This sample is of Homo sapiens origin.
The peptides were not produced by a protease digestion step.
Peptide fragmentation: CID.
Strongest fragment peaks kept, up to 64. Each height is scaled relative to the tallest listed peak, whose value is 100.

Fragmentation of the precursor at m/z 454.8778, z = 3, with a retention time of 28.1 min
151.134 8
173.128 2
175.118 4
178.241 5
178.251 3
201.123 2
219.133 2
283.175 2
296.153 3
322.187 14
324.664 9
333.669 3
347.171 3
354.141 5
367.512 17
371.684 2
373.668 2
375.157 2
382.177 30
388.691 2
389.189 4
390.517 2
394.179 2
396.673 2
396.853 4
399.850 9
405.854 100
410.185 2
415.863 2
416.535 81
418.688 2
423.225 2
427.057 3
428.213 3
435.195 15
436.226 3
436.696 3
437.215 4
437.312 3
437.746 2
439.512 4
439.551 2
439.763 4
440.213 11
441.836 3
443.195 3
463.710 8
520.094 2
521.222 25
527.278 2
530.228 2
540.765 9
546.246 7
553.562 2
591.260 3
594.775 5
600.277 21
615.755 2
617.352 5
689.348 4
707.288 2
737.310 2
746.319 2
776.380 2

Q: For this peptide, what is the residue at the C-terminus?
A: F (phenylalanine).

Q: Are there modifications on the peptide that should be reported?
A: The answer is no.

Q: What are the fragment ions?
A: 296.15 [b4(2+)], 322.19 [y2], 324.66 [b5(2+)], 373.67 [b6-17(2+)], 382.18 [b6(2+)], 416.54 [y9(3+)], 435.20 [b3], 437.22 [y3], 463.71 [b7(2+)], 521.22 [b8(2+)], 546.25 [y8(2+)], 600.28 [y4], 746.32 [b6-17]

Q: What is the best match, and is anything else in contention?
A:
  DRYRGDYDRF (99%)